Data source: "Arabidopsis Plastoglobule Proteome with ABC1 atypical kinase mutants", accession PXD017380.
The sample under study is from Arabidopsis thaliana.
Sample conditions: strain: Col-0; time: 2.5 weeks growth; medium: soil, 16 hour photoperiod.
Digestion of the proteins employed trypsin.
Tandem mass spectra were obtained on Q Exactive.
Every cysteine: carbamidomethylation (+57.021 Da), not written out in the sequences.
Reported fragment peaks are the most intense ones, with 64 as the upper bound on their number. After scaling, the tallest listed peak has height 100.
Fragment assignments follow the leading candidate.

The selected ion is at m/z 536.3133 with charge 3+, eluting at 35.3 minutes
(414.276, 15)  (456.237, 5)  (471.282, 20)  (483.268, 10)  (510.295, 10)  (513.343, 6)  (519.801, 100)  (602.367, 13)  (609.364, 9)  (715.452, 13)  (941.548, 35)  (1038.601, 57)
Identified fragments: 471.282 [y8++], 519.801 [y9++], 602.367 [y5], 715.452 [y6], 941.548 [y8], 1038.601 [y9]
Hits: {"LQDVIPPEIGELKR": 0.90}
Chemical formula: C72H123N19O22
Theoretical neutral mass: 1605.9090 Da
Matched intensity: 82%
Bonds covered: 4 of 13
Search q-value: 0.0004